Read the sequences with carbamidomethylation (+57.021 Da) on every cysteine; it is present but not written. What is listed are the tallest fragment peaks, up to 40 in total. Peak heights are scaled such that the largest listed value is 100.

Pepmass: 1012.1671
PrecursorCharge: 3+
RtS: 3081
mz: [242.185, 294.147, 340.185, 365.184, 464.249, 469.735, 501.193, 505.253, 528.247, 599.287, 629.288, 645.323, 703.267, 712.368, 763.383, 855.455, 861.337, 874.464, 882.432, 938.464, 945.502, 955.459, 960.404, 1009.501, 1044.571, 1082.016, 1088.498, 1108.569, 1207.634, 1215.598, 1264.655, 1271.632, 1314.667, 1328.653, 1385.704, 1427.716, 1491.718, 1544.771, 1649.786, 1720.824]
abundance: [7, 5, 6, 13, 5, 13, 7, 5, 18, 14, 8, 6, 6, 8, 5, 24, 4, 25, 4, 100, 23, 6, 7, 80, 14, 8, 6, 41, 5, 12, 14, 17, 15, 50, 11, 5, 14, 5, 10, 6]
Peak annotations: 242.185 int LK; 294.147 y2+; 340.185 int PEL; 365.184 y3+; 464.249 y4-CH4SO+; 469.735 y8++; 501.193 int PDSSN; 505.253 y9++; 528.247 y4+; 599.287 y5+; 645.323 int PELAYA; 703.267 int PDSSNW[+15.9949]; 712.368 y6+; 763.383 b15-H2O++; 855.455 b8+; 874.464 y8-CH4SO+; 882.432 b17++; 938.464 y8+; 945.502 y9-CH4SO+; 1009.501 y9+; 1044.571 y10-CH4SO+; 1082.016 y20-NH3++; 1108.569 y10+; 1207.634 y11-CH4SO+; 1215.598 b11+; 1264.655 y12-CH4SO+; 1271.632 y11+; 1314.667 b12+; 1328.653 y12+; 1385.704 b13+; 1427.716 y13-CH4SO+; 1491.718 y13+; 1649.786 y15+; 1720.824 y16+
Ranked matches:
- LLKPDSSNW[+15.9949]SAVAGTYGYVAPELAYAM[+15.9949]K (prob. 70%)
- anything else (prob. 30%)

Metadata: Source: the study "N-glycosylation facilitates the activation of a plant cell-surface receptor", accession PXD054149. The sample comes from Arabidopsis thaliana. Conditions of this sample: material: seedlings, MIK2-HA gel band; genotype: 35S::MIK2-HA overexpression; time: 2 weeks; medium: 1/2 MS plates; extract: anti-HA immunoprecipitation, in-gel trypsin digest. The protease here was trypsin. MS/MS on Orbitrap Fusion Lumos, fragmentation by HCD.